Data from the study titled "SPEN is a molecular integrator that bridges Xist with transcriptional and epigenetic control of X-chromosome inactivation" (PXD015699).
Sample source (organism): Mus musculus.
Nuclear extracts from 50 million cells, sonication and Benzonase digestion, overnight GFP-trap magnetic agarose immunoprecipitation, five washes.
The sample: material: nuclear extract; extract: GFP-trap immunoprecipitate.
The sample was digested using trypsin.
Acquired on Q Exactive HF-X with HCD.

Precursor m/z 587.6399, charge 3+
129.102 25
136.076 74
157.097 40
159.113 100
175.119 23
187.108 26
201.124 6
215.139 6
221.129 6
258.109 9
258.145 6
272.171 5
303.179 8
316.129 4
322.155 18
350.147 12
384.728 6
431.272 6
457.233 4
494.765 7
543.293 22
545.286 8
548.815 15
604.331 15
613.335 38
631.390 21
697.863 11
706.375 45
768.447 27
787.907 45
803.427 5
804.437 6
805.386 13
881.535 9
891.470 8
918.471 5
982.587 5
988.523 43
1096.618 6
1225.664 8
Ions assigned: 175.119: y(1) +R | 303.179: y(2) +Q | 431.272: y(3) +K | 631.390: y(5) +SL | 768.447: y(6) +H | 384.728: y(6)++ | 881.535: y(7) +L | 982.587: y(8) +T | 1096.618: y(9) +N | 548.815: y(9)++ | 1225.664: y(10) +E | 613.335: y(10)++ | 706.375: y(11)++ +W | 787.907: y(12)++ +Y | 187.108: b(2) +SV | 604.331: y(10)-H2O++ | 697.863: y(11)-NH3++ | 159.113: a(2) | 201.124: SL internal | 215.139: TL internal | 316.129: WE internal | 322.155: YW-CO internal | 350.147: YW internal | 136.076: Y immonium
Candidate sequences:
#1 SVYWENTLHSLKQR (confidence 0.99)
Mods: none | Formula: C79H121N23O23 | Source protein: Nuclear pore complex protein Nup107 (Nup107, Q8BH74) | Location: 295-308 | Taxon: Mus musculus | Precursor neutral mass: 1759.898 Da | Stretches of unproven order: S1-V2, S10-L11